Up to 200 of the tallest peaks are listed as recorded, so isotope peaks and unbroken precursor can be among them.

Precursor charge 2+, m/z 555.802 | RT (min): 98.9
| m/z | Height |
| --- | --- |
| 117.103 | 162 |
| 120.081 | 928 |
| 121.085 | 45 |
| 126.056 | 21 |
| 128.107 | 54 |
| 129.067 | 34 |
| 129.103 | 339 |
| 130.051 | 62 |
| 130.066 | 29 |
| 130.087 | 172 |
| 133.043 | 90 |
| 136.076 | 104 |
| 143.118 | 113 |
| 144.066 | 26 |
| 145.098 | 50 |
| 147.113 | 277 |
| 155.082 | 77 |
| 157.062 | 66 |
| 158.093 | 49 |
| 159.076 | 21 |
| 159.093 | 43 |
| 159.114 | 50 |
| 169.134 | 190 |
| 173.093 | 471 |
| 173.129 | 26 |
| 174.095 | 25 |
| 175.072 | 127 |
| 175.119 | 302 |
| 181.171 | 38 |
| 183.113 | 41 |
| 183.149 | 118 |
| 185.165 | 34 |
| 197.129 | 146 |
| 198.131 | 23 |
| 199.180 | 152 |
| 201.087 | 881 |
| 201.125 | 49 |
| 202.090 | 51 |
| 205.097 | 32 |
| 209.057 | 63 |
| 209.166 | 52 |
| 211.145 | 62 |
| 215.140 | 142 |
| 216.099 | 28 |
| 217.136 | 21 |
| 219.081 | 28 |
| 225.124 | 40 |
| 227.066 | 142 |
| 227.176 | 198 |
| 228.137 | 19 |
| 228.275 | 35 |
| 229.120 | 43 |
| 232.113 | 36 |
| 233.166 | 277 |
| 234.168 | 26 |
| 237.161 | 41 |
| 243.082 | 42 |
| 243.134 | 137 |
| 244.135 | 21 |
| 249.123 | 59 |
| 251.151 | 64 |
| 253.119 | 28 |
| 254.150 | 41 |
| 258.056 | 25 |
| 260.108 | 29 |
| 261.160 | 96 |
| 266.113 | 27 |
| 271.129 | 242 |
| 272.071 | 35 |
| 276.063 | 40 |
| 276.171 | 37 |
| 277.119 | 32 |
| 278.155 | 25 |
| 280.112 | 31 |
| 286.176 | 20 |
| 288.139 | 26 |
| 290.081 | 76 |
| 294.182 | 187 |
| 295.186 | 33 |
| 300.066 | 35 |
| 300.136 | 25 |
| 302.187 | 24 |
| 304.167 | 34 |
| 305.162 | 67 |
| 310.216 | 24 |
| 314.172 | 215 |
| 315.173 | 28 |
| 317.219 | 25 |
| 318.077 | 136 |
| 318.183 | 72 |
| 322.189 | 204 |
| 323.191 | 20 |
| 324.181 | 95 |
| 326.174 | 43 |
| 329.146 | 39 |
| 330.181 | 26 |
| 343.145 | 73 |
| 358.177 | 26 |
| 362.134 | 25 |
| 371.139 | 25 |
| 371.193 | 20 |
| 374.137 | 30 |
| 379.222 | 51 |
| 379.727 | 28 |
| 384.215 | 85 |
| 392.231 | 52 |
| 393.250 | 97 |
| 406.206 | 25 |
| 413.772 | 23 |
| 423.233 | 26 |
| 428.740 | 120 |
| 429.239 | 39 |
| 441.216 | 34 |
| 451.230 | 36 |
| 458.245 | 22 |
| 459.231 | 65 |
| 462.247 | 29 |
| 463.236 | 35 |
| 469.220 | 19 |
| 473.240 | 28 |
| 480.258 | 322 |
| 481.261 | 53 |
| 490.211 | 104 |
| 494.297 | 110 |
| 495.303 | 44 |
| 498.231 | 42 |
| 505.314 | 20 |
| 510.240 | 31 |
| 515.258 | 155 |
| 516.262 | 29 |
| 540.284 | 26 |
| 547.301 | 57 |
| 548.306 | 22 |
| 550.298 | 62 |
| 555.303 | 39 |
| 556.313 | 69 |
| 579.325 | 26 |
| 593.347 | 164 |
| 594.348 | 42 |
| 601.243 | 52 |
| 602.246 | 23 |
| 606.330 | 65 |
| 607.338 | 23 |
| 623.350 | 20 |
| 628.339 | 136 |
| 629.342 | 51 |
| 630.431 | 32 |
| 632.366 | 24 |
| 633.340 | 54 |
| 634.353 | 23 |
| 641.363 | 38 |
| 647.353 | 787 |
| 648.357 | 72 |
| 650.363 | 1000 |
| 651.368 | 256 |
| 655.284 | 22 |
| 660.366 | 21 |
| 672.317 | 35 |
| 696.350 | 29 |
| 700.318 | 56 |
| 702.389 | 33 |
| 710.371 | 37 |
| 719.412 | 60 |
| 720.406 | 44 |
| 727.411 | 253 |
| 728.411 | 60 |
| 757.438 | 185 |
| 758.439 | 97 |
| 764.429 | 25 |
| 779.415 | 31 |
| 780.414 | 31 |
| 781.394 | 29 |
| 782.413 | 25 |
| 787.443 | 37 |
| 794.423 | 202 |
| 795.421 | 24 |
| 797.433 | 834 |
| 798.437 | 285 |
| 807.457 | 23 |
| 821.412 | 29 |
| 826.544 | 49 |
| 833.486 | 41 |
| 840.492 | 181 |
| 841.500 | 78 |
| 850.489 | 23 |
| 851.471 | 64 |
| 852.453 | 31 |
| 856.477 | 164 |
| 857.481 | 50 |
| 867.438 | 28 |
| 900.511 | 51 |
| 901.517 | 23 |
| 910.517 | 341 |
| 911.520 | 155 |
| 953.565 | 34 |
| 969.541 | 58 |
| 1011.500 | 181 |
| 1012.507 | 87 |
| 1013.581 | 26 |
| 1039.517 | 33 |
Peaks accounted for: 650.363 (y6), 120.081 (imm F), 201.087 (b2), 797.433 (y7), 173.093 (a2), 910.517 (y8), 480.258 (y4), 175.119 (y1), 798.437 (y7 isotope), 651.368 (y6 isotope), 314.172 (b3), 322.189 (y2), 593.347 (y5), 911.520 (y8 isotope), 318.183 (internal LFG), 305.162 (y2-NH3), 633.340 (y6-NH3), 481.261 (y4 isotope), 202.090 (b2 isotope), 158.093 (y1-NH3), 121.085 (imm F isotope), 594.348 (y5 isotope), 463.236 (y4-NH3), 780.414 (y7-NH3), 779.415 (y7-H2O), 462.247 (y4-H2O), 315.173 (b3 isotope), 423.233 (y3), 174.095 (a2 isotope), 406.206 (y3-NH3), 286.176 (a3), 323.191 (y2 isotope), 228.137 (internal GLG)
First choice: AELFGLGTFR (99%)
Mods: none
Elemental formula: C52H79N13O14
Calculated monoisotopic mass: 1109.5869 Da
Share of listed intensity explained: 38%
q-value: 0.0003

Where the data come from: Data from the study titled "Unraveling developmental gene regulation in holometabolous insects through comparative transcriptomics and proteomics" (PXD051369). Taxon: Bombyx mori. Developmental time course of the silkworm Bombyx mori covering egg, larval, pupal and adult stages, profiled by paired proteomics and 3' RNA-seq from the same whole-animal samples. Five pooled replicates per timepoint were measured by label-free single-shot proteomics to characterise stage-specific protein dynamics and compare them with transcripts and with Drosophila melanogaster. The sample: material: whole animal; time: pupa, day 3 post-pupation; stage: pupa. Proteolysis was carried out with trypsin. MS/MS on Orbitrap Exploris 480, fragmentation by HCD.